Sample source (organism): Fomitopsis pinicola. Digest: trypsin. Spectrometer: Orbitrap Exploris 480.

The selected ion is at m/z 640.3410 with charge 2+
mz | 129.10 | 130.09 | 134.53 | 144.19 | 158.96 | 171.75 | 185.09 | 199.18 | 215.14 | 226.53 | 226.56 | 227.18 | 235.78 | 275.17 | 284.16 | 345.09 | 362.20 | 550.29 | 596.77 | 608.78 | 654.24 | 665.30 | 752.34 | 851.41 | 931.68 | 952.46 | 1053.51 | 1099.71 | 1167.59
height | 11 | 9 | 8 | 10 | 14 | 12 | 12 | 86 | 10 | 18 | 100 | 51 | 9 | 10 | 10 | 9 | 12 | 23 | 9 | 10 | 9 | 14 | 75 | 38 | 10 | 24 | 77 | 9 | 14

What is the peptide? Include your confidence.
ILTTVSDSTSQK, 99%

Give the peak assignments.
y1-H2O 129.10
y1-NH3 130.09
a2 199.18
internal LT 215.14
b2 227.18
y2 275.17
y3 362.20
y5 550.29
y7 752.34
y8 851.41
y9 952.46
y10 1053.51

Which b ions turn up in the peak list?
b2.

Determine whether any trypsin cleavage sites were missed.
Count: 0.